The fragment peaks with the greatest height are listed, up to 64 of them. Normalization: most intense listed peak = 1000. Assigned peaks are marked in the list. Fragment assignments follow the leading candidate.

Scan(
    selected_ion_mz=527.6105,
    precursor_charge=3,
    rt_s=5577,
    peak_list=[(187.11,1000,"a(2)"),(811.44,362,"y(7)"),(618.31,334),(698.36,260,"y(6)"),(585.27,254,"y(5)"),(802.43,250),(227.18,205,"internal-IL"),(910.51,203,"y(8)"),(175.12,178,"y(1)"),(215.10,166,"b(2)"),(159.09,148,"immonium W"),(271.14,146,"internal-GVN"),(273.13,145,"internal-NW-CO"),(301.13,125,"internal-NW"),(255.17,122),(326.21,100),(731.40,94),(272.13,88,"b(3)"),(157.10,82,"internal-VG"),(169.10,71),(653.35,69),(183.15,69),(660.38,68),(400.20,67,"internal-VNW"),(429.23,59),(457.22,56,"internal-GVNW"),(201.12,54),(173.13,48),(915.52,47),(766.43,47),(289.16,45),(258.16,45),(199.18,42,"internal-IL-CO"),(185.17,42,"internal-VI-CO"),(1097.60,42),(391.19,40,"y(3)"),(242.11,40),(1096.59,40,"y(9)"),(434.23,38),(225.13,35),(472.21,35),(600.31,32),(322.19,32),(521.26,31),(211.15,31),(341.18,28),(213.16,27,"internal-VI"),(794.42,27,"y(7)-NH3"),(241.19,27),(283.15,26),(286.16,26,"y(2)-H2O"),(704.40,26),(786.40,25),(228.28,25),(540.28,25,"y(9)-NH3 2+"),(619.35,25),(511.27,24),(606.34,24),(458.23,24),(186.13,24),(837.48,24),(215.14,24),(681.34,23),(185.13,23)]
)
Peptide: DVGVNWVILGHSER 99%
Elemental formula: C70H109N21O21; Calculated monoisotopic mass: 1579.8107 Da; Precursor mass error: -0.6 ppm; Explained intensity: 63%; Bond coverage: 9 of 13; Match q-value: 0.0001

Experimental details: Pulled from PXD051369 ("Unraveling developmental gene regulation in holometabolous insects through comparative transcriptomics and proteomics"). The specimen is from Bombyx mori. Conditions of this sample: material: whole animal; time: egg, freshly laid (white); stage: egg. For digestion, trypsin was used. Instrument and fragmentation method: Orbitrap Exploris 480, HCD.